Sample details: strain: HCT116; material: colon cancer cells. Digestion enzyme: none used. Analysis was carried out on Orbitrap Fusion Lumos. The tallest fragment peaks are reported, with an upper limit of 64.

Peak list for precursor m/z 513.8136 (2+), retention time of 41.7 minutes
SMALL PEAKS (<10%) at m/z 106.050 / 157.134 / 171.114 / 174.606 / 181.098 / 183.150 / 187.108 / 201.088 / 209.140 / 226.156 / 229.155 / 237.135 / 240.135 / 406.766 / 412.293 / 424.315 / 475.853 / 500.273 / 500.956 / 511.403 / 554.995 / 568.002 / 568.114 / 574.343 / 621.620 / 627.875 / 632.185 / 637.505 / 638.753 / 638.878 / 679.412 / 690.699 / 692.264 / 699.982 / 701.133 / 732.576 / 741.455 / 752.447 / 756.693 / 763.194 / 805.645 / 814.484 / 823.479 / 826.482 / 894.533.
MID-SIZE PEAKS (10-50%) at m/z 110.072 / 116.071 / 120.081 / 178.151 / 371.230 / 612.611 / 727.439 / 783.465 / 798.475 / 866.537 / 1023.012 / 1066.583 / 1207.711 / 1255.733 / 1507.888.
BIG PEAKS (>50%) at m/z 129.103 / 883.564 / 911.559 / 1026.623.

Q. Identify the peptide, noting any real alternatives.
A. KEIEKVALP (prob. 95%)

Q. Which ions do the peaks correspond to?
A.
| m/z | ion |
|---|---|
| 911.56 | b8 |
| 1026.62 | parent |
| 883.56 | a8 |
| 116.07 | y1 |
| 798.48 | b7 |
| 727.44 | b6 |
| 371.23 | b3 |
| 894.53 | b8-NH3 |
| 229.16 | y2 |
| 240.14 | b2-H2O |
| 500.27 | b4 |
| 412.29 | internal KVAL |